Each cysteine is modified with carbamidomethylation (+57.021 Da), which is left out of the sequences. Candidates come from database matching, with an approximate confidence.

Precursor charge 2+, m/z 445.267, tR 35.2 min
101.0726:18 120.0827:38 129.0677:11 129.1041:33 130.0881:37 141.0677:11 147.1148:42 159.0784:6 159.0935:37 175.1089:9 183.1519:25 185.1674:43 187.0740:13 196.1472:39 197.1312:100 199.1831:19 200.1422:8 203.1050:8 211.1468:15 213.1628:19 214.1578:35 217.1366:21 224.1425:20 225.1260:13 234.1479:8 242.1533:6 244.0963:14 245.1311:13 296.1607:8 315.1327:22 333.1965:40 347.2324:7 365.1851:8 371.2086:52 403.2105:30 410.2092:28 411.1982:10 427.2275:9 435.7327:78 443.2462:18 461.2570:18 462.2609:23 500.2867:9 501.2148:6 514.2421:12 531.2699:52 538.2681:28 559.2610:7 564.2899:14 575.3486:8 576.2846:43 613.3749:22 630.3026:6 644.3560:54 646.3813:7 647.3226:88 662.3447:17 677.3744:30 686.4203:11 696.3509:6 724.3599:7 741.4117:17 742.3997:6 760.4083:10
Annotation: y(1)+ 147.11 | y(6)+ 564.29 | y(7)+ 677.37 | b(2)+ 213.16 | y(1)-NH3+ 130.09 | y(6)-CH4SO+ 500.29 | a(2)+ 185.17
Best match: IVLGGGVM(ox)K, 90%
Modifications: oxidation on M8
Molecular formula: C39H72N10O11S
Share of listed intensity explained: 13%
Backbone bonds with an ion: 3 of 8
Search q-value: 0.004
Precursor neutral mass: 888.519 Da
Residues the ladder does not order: I1-V2, G4-M8

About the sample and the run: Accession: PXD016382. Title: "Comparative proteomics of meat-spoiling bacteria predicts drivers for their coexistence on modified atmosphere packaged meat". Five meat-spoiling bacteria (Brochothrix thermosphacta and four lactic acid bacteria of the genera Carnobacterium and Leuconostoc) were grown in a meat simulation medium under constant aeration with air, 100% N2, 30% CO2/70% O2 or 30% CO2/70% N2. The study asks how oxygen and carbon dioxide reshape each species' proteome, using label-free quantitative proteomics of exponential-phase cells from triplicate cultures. Sample details: material: bacterial cells; medium: meat simulation medium; time: exponential growth phase. The digesting enzyme was trypsin. Precursors were fragmented using HCD; instrument: Q Exactive HF-X.